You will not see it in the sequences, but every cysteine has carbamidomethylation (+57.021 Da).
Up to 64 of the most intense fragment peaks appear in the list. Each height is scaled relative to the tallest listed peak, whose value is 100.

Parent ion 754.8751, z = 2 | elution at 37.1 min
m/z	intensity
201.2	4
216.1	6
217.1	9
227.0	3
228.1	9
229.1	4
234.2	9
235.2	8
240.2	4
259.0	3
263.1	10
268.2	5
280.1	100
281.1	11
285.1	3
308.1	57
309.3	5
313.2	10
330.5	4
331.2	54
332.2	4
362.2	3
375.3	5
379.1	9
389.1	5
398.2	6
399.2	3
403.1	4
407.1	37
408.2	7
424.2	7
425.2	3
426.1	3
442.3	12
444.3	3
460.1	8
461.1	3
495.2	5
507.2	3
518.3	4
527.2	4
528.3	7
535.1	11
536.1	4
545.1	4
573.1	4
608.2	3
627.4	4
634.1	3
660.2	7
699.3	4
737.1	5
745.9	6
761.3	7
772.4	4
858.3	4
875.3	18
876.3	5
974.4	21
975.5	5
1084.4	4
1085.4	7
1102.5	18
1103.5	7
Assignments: 234.2 is y2; 331.2 is y3; 460.1 is y4; 573.1 is y5; 660.2 is y6; 761.3 is y7; 875.3 is y8; 974.4 is y9; 1102.5 is y10; 308.1 is b2; 407.1 is b3; 535.1 is b4; 634.1 is b5; 216.1 is y2-H2O; 217.1 is y2-NH3; 313.2 is y3-H2O; 442.3 is y4-H2O; 858.3 is y8-NH3; 1085.4 is y10-NH3; 389.1 is b3-H2O; 280.1 is a2; 379.1 is a3; 507.2 is a4; 408.2 is b3+i; 461.1 is y4+i; 536.1 is b4+i; 876.3 is y8+i; 975.5 is y9+i; 1103.5 is y10+i
Assignment: CFVQVNTSLEPSK
Confidence: confident, 99%
Alternatives: none in contention
Modifications: only the fixed ones
Elemental formula: C65H105N17O22S
Monoisotopic mass: 1507.7341 Da
Organism: Bacillus subtilis

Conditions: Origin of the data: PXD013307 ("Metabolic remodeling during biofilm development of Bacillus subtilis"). Organism(s): Bacillus subtilis subsp. subtilis NCIB 3610 = ATCC 6051 = DSM 10. The sample: strain: NCIB 3610; material: pellicle biofilm cells; time: 28 h. Protein cleavage by trypsin. Fragment ions were generated by HCD. Low-resolution MS/MS; allow 0.5 m/z on fragment masses.